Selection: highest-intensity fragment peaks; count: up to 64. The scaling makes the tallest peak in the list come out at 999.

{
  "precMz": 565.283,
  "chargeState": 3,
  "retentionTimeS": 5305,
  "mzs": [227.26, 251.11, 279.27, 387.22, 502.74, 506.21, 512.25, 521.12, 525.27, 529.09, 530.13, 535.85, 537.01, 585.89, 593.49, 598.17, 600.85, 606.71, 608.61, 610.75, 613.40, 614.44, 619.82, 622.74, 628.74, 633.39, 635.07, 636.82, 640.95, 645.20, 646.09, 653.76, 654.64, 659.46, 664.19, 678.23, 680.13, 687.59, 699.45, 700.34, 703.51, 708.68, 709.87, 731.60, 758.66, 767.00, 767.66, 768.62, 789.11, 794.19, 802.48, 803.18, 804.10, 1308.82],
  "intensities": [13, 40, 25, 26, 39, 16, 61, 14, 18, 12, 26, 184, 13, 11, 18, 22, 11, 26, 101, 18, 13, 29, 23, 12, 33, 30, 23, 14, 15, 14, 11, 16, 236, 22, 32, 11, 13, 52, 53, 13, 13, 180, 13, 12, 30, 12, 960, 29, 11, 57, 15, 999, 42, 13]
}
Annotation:
y4 387.22
y9^2+ 502.74
y11^2+ 606.71
y12^2+ 635.07
y13^2+ 708.68
b2 279.27
b11^2+ 654.64
b13^2+ 767.66
b14^2+ 803.18
b14^3+ 535.85
y13-18^2+ 699.45
a2 251.11
ID: DYFGAHTFRVLPEAA
Certainty: 99%
Elemental formula: C79H112N20O22
Theoretical neutral mass: 1692.8260 Da
Matched intensity: 75%
Bonds covered: 7 of 14
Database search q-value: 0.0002
From protein: 6-phosphogluconate dehydrogenase, decarboxylating (SPBC660.16, P78812)
Position in protein: 450-464
Precursor neutral mass: 1692.827 Da
Stretches of unproven order: D1-Y2, A5-H6, T7-L11, P12-E13

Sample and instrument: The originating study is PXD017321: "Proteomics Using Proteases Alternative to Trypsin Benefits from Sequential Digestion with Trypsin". Biological source: Schizosaccharomyces pombe OY26. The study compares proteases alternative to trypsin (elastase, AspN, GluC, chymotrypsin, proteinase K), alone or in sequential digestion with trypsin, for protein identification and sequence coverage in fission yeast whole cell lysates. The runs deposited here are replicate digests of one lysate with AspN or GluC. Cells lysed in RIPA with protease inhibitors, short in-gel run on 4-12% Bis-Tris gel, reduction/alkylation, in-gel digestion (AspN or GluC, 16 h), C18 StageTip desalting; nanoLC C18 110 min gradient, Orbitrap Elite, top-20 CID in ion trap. Recorded for this sample: strain: oy26; material: whole cell lysate; extract: in-gel digest with AspN. Enzymatic digestion was performed using Asp-N. Data were collected with CID fragmentation on LTQ Orbitrap Elite. The fragment scans are low resolution (about ±0.5 m/z).